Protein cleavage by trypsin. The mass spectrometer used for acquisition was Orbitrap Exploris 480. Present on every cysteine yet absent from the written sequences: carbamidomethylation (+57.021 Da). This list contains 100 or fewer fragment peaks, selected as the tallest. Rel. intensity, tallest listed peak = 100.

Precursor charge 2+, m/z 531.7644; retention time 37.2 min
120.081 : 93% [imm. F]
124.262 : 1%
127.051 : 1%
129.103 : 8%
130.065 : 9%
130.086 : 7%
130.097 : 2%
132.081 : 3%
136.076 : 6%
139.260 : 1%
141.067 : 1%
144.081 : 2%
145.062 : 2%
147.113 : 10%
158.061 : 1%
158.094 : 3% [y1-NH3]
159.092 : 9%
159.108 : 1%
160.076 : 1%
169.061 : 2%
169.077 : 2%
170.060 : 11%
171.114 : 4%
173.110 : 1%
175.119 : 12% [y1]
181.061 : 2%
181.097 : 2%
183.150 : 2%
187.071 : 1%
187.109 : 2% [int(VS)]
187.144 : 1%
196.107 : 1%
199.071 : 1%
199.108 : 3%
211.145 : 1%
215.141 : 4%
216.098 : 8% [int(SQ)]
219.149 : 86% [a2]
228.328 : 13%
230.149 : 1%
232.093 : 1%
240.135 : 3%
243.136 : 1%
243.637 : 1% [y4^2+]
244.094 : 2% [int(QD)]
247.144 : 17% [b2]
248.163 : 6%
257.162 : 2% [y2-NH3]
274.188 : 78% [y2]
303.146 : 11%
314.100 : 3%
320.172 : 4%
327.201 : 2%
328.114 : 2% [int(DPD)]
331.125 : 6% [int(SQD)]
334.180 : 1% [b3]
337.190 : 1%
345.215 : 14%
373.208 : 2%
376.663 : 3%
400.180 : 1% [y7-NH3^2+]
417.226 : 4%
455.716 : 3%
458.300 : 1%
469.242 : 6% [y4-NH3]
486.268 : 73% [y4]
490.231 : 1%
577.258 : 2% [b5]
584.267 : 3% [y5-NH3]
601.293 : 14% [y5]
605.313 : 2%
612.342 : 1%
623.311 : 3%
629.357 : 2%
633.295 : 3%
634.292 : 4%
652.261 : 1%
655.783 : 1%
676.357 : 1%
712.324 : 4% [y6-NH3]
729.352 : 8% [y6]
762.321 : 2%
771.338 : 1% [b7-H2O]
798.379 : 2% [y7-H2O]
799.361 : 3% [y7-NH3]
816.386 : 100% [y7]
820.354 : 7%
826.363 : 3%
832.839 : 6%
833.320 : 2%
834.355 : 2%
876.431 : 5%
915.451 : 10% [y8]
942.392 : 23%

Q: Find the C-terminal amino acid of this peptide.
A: Residue: arginine (R).

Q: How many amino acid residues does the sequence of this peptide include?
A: 9 residues in total.

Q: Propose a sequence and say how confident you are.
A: FVSQDPDVR (confidence 0.99)

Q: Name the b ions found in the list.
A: b2, b3 and b5.

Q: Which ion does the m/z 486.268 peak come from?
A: The peak at m/z 486.268 is the ion y4, which here means the last 4 residues (PDVR), charge 1+.